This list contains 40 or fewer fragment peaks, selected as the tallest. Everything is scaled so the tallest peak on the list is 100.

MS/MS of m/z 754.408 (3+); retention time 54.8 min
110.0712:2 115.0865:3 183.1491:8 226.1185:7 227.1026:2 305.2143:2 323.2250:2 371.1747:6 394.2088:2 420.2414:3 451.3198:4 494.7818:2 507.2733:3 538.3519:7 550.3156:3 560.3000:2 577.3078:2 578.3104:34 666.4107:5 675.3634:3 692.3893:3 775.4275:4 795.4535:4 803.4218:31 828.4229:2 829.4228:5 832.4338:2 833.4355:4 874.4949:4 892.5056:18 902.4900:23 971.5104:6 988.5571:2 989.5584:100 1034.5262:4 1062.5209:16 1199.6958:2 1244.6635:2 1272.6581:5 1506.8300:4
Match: (tmtpro)-DSAPQVC(cam)PIPPEQSK(tmtpro)
Match confidence: very strong, 99%
Elemental formula: C86[13C]14H163N21[15N]4O31S; Bond coverage: 13 of 14; Source protein: Serine/threonine-protein kinase MRCK beta (Cdc42bpb, Q7TT49); Protein positions: 1070-1084; Organism: Rattus norvegicus
Peak identities:
451.3198: y1
538.3519: y2
666.4107: y3
795.4535: y4
892.5056: y5
989.5584: y6
1199.6958: y8
420.2414: b1
507.2733: b2
578.3104: b3
675.3634: b4
803.4218: b5
902.4900: b6
1062.5209: b7
1272.6581: b9
874.4949: y5-H2O
560.3000: b3-H2O
550.3156: a3
775.4275: a5
1034.5262: a7
1244.6635: a9
226.1185: internal-PQ
227.1026: internal-PE
371.1747: internal-C(cam)PI
305.2143: cleaved tag

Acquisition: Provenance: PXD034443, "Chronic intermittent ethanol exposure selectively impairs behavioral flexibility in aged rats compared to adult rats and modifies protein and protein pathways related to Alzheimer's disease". Taxonomy: Rattus norvegicus. The sample: material: hippocampus; time: aged (70 weeks old at start); tmt mix: ethanol gavage and water gavage rats; fraction: 19. The proteins underwent trypsin digestion. Mass spectrometer: Q Exactive HF.